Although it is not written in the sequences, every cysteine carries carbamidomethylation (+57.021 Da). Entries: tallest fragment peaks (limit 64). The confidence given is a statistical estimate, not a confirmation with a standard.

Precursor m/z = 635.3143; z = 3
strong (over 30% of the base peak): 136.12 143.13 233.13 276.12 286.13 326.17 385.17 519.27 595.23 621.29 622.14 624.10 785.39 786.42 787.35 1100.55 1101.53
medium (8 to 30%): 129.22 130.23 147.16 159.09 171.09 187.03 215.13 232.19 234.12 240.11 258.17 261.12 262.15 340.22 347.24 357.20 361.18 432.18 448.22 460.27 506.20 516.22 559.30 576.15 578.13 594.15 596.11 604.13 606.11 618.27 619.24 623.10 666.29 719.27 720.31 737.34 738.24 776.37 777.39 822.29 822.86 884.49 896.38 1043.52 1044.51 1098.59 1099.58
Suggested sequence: IFMGSMHGPLLVDTEEK
Confidence: 99%
Mods: none
Formula: C84H134N20O26S2
Backbone bonds with an ion: 9 of 16
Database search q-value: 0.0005
Taxon: Trichodesmium erythraeum
Observed mass: 1902.921 Da
Fragment assignments:
* 147.16 = y1
* 276.12 = y2
* 506.20 = y4
* 621.29 = y5
* 720.31 = y6
* 1043.52 = y9
* 1100.55 = y10
* 822.86 = y15++
* 896.38 = y16++
* 261.12 = b2
* 258.17 = y2-H2O
* 604.13 = y5-NH3
* 233.13 = a2
* 776.37 = a7
* 1044.51 = y9 iso1
* 1101.53 = y10 iso1

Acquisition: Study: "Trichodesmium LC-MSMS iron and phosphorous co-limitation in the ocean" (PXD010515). The sample under study is from Trichodesmium erythraeum IMS101. Proteins extracted, embedded in polyacrylamide tube gel, reduced, alkylated, trypsin digested, peptides extracted; label-free LC-MS/MS on Orbitrap Fusion. Protease used: trypsin. Instrument of acquisition: Orbitrap Fusion. Expect fragment mass errors of up to 0.5 m/z.